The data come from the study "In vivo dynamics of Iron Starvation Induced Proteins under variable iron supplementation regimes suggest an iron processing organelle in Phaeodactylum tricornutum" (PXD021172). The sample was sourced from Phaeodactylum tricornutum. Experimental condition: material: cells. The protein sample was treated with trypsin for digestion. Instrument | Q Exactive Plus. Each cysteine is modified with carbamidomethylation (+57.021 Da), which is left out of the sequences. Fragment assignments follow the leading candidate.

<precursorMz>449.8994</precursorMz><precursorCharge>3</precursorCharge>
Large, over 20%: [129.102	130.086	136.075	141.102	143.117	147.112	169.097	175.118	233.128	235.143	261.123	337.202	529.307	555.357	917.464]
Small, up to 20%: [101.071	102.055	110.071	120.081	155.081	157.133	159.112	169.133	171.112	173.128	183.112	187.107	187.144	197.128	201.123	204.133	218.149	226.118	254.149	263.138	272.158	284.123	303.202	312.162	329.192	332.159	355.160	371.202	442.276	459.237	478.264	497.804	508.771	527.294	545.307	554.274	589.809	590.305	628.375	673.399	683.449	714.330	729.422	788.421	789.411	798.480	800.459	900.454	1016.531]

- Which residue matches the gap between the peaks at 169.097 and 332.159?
  They sit 163.062 apart, and that matches tyrosine (Y) (residue mass 163.063).

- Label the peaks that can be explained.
  imm. E = 102.055; y1-H2O = 129.102; y1-NH3 = 130.086; imm. Y = 136.075; a2 = 141.102; y1 = 147.112; b2 = 169.097; y2-NH3 = 187.107; y2 = 204.133; y3 = 303.202; b3 = 332.159; y6^2 = 337.202; int DVR = 371.202; y8^2 = 459.237; y9^2 = 508.771; y10^2 = 590.305; y6 = 673.399; y7 = 788.421; y8 = 917.464; y9 = 1016.531

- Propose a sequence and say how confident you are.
  APYVEDVRDVGK
Certainty: 0.90
Next best: -

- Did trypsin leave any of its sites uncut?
  Cleavage was missed after R8, for a total of 1.

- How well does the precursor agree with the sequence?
  Calculated m/z 449.9016 implies an error of -4.9 ppm.

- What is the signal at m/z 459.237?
  The signal at m/z 459.237 corresponds to y8^2, namely the last 8 residues (EDVRDVGK), charge 2+.

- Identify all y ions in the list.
  y1, y2, y3, y6, y7, y8, y9 and y10.